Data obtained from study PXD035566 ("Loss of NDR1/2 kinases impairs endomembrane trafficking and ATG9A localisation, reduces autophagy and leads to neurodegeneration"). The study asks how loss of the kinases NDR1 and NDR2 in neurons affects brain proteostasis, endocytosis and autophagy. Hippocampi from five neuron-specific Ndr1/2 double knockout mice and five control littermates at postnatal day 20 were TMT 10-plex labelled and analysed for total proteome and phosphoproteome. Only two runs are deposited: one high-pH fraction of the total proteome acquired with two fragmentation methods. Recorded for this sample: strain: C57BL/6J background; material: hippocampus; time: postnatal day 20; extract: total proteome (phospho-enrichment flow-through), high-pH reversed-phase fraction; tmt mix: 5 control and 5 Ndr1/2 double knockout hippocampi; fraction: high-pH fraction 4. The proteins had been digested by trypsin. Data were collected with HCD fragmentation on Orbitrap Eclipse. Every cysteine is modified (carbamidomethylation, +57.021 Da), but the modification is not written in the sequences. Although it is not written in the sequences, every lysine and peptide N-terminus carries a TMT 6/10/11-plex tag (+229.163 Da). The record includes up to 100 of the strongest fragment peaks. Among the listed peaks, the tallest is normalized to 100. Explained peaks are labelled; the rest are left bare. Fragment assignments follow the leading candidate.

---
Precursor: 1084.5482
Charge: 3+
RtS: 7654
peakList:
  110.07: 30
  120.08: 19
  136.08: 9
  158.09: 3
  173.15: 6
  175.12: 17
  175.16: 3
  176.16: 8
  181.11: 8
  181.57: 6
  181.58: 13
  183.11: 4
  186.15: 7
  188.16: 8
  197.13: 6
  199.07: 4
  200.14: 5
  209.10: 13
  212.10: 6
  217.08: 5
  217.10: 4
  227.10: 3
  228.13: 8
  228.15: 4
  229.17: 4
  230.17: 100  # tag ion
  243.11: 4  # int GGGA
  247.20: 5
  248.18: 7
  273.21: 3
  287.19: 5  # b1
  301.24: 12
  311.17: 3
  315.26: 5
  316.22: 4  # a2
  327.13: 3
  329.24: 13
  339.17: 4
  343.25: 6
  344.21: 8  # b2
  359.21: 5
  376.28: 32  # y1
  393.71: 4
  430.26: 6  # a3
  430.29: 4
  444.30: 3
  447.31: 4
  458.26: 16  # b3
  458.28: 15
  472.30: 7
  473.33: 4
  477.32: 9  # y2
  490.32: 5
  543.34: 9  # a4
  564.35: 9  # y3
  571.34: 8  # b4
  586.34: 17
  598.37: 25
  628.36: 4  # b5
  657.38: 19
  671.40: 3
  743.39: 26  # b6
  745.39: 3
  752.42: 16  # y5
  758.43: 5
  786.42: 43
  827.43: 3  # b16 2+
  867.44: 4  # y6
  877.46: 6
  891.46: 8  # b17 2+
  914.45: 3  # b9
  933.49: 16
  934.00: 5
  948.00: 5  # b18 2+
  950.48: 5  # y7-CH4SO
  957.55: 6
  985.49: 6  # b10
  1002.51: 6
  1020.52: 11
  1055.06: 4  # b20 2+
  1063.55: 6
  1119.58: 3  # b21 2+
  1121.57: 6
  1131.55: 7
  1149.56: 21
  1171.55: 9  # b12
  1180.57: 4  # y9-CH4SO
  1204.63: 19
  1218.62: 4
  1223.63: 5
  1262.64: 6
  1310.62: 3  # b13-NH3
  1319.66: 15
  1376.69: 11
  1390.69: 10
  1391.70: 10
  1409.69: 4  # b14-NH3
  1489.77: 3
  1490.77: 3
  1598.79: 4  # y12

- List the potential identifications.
  GGNIGDGGGAADRVINQILTEM[Oxidation]DGMSTK, secure, 99%

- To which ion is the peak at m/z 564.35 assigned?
  m/z 564.35 is identified as y3, representing the last 3 residues (STK), charge 1+.

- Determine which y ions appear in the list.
  y1, y2, y3, y5, y6 and y12.